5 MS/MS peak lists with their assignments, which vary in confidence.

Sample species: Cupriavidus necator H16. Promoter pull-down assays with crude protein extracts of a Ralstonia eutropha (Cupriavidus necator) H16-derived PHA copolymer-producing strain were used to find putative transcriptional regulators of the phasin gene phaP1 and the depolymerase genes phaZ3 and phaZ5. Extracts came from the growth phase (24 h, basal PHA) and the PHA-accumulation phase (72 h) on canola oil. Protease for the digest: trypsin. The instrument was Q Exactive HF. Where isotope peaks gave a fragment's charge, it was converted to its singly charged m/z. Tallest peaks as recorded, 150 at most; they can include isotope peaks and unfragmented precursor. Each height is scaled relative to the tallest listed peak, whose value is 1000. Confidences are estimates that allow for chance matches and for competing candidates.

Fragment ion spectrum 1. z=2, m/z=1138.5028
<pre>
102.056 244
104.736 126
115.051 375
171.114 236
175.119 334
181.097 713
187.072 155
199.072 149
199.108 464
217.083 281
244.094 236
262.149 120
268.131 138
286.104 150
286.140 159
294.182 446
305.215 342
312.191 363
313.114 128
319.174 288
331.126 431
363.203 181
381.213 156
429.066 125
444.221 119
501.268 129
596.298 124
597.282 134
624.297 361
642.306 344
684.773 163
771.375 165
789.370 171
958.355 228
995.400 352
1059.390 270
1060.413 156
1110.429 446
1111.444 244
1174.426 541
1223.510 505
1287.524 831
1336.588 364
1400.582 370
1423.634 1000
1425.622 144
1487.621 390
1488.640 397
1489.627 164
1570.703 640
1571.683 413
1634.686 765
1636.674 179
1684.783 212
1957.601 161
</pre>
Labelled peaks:
  175.119 y1+ +R
  262.149 y2+ +S
  319.174 y3+ +G
  958.355 y8+
  1059.390 y9+ +T
  1174.426 y10+ +D
  1287.524 y11+ +L
  1400.582 y12+ +L
  1487.621 y13+ +S
  1634.686 y14+ +F
  115.051 b2+ +GG
  244.094 b3+ +E
  331.126 b4+ +S
  642.306 b7+ +PTL
  789.370 b8+ +F
  995.400 y9-CH4SO+
  1110.429 y10-CH4SO+
  1223.510 y11-CH4SO+
  1336.588 y12-CH4SO+
  1423.634 y13-CH4SO+
  1570.703 y14-CH4SO+
  313.114 b4-H2O+
  624.297 b7-H2O+
  771.375 b8-H2O+
  268.131 internal-SPT-H2O
  286.140 internal-SPT
  294.182 internal-PTL-H2O
  312.191 internal-PTL
  102.056 imm(E)
ID: GGESPTLFSLLDTC[+57.0215]C[+57.0215]TAM[+15.9949]GSR - near certain, 99%
Matched intensity: 65% | Neutral mass: 2274.991 Da | Order taken from the database: P5-L7, C14-M18

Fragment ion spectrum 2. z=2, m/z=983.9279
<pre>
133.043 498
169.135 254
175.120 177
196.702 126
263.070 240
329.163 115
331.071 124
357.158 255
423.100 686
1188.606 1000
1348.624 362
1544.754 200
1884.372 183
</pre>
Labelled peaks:
  175.120 y1+ +R
  1188.606 y10+
  1348.624 y11+ +C[+57.0215]
  1544.754 y13+ +PV
  263.070 b2+ +M[+15.9949]D
  423.100 b3+ +C[+57.0215]
  357.158 internal-C[+57.0215]PV
  133.043 imm(C(cam))
ID: M[+15.9949]DC[+57.0215]PVC[+57.0215]PQTQLVMSER - very likely, 90%
Matched intensity: 81% | Neutral mass: 1965.841 Da | Order taken from the database: M1-D2, P4-V5, P7-E15

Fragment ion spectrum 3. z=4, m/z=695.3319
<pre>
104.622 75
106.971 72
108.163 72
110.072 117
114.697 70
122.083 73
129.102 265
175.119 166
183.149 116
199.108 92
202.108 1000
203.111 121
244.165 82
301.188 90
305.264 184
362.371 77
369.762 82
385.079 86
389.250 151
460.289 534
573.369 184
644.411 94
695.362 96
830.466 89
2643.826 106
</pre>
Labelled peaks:
  175.119 y1+ +R
  389.250 y3+ +TI
  460.289 y4+ +A
  573.369 y5+ +I
  644.411 y6+ +A
  830.466 y8+ +AD
  183.149 a2+
  110.072 imm(H)
ID: LPEGMKEPSPPMGHEDTDADAIATIR - toss-up, 60%; or something else - toss-up, 40%
Neutral mass: 2777.298 Da

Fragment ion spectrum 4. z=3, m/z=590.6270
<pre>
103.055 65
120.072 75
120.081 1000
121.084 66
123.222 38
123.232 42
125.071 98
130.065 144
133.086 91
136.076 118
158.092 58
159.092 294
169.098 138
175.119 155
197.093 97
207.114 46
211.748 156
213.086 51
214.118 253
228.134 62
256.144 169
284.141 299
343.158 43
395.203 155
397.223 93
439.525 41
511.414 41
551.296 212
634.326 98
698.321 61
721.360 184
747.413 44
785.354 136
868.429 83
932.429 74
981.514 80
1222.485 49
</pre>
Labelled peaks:
  175.119 y1+ +R
  395.203 y3+ +GY
  551.296 y5+ +GV
  785.354 y7+ +SM[+15.9949]
  932.429 y8+ +F
  214.118 b2+ +VN
  158.092 y1-NH3+
  634.326 y6-CH4SO+
  721.360 y7-CH4SO+
  868.429 y8-CH4SO+
  981.514 y9-CH4SO+
  197.093 b2-NH3+
  213.086 internal-DP
  228.134 internal-NL
  256.144 internal-PW-CO
  284.141 internal-PW
  343.158 internal-NLD
  397.223 internal-PWL
  120.081 imm(F)
  136.076 imm(Y)
  159.092 imm(W)
  121.084 imm(F) 13C
ID: VNLDPWLFSM[+15.9949]GVGYR - near certain, 99%
Matched intensity: 77% | Neutral mass: 1768.859 Da | Order taken from the database: V1-N2, L3-L7, S9-M10, G11-V12, G13-Y14

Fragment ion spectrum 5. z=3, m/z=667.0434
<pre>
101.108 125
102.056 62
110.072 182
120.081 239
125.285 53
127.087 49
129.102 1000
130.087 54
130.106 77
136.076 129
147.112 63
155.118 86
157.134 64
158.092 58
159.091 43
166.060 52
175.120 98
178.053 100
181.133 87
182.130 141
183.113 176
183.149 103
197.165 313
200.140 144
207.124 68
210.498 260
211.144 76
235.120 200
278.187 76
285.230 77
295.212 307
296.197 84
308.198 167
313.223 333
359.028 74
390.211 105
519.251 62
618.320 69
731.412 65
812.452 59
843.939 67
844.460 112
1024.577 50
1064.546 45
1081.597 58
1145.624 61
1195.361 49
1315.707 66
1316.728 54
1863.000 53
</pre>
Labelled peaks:
  175.120 y1+ +R
  390.211 y4+ +TGG
  519.251 y5+ +E
  618.320 y6+ +V
  731.412 y7+ +L
  843.939 y16++
  200.140 b2+ +KA
  313.223 b3+ +L
  158.092 y1-NH3+
  1024.577 y10-CH4SO+
  1081.597 y11-CH4SO+
  1315.707 y13-CH4SO+
  182.130 b2-H2O+
  183.113 b2-NH3+
  295.212 b3-H2O+
  296.197 b3-NH3+
  101.108 a1+
  285.230 a3+
  308.198 internal-LPP
  102.056 imm(E)
  110.072 imm(H)
ID: KALPPLPHGPM[+15.9949]ILVETGGR - very likely, 90%
Matched intensity: 40% | Neutral mass: 1998.108 Da | Order taken from the database: K1-A2, P4-I12, T16-G18